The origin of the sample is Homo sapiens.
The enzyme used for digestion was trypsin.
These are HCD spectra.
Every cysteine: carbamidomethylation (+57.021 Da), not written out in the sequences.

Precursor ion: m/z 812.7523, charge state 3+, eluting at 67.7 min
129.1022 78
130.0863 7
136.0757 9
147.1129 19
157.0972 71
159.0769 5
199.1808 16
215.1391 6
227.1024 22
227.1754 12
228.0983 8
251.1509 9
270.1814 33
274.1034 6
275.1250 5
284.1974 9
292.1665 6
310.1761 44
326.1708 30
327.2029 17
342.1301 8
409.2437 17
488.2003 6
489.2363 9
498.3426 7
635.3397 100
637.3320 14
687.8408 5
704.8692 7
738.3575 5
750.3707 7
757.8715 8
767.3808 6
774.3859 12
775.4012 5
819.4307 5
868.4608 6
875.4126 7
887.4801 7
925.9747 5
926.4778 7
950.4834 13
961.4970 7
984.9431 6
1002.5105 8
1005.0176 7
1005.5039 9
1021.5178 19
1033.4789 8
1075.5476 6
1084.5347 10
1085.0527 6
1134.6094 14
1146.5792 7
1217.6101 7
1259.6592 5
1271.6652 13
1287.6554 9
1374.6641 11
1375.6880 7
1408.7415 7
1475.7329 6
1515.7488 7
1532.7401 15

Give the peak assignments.
y1 (147.1129) | y2 (310.1761) | y3 (409.2437) | y5 (635.3397) | y6 (750.3707) | y8 (950.4834) | y9 (1021.5178) | y10 (1134.6094) | y11 (1271.6652) | y12 (1408.7415) | y12++ (704.8692) | y15++ (868.4608) | y16++ (925.9747) | y17++ (961.4970) | y18++ (1005.0176) | b1 (157.0972) | b2 (270.1814) | b3 (327.2029) | y1-NH3 (130.0863) | y2-H2O (292.1665) | b19-H2O++ (1005.5039) | a1 (129.1022) | GT internal (159.0769) | PE internal (227.1024) | IH internal (251.1509) | SAD internal (274.1034) | HH internal (275.1250) | LDP internal (326.1708) | DPE internal (342.1301) | PEVY internal (489.2363) | immonium Y (136.0757) | y16++ iso1 (926.4778)

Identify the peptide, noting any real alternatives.
[+43.0058]-LLGTSADVDIHHLASLDPEVYK (confident)

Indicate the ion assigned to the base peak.
m/z 635.3397, ion y5, the last 5 residues (PEVYK), charge 1+.

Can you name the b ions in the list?
b1, b2 and b3.

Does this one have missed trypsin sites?
No missed cleavages.